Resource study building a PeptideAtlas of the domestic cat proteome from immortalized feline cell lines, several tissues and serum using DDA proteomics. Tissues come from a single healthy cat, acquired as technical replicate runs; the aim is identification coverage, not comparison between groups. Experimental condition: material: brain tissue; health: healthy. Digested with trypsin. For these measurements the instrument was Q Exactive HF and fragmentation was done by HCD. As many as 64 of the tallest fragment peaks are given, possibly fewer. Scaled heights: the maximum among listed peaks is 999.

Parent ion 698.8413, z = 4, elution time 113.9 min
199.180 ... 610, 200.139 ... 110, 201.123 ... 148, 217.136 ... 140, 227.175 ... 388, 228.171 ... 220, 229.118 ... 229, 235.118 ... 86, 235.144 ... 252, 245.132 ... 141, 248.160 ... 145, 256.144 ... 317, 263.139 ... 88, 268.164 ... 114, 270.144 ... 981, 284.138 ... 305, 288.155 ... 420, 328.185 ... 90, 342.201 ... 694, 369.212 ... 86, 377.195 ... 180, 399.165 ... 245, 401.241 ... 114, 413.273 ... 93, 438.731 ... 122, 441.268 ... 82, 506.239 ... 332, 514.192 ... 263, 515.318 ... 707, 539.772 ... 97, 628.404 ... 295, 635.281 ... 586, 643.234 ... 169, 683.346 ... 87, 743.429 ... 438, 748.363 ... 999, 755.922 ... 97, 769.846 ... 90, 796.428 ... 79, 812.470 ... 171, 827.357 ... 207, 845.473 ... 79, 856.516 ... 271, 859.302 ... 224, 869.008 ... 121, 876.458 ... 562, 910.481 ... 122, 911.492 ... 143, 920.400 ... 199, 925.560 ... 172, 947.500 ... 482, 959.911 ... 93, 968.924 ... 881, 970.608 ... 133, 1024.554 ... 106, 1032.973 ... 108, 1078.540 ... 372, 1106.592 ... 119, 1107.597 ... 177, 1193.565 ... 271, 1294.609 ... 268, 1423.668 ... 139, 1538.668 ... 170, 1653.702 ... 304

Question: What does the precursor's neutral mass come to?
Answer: 2791.336 Da, which is the difference m/z − 1.00728 multiplied by 4.

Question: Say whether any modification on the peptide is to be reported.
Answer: No, there is none to report.

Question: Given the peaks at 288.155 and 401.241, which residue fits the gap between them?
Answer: The distance between the peaks is 113.086, which fits the residue mass of leucine or isoleucine (L/I), 113.084.

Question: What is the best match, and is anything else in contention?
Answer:
- SSILLDVKPWDDETDMAKLEECVR (0.99)

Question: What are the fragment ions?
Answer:
- 377.195: y3
- 506.239: y4
- 635.281: y5
- 748.363: y6
- 876.458: y7
- 438.731: y7^2
- 947.500: y8
- 1078.540: y9
- 539.772: y9^2
- 1193.565: y10
- 1294.609: y11
- 1423.668: y12
- 1538.668: y13
- 769.846: y13^2
- 1653.702: y14
- 827.357: y14^2
- 920.400: y15^2
- 968.924: y16^2
- 1032.973: y17^2
- 288.155: b3
- 401.241: b4
- 856.516: b8
- 959.911: y16-H2O^2
- 270.144: b3-H2O
- 199.180: IL-CO internal
- 200.139: AK internal
- 201.123: SI internal
- 227.175: IL internal
- 228.171: VK internal
- 229.118: LD internal
- 256.144: PW-CO internal
- 284.138: PW internal
- 328.185: LDV internal
- 342.201: LLD internal
- 399.165: PWD internal
- 441.268: LLDV internal
- 514.192: PWDD internal
- 643.234: PWDDE internal

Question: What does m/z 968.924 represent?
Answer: m/z 968.924 is due to y16^2, that is, the last 16 residues (PWDDETDMAKLEECVR), charge 2+.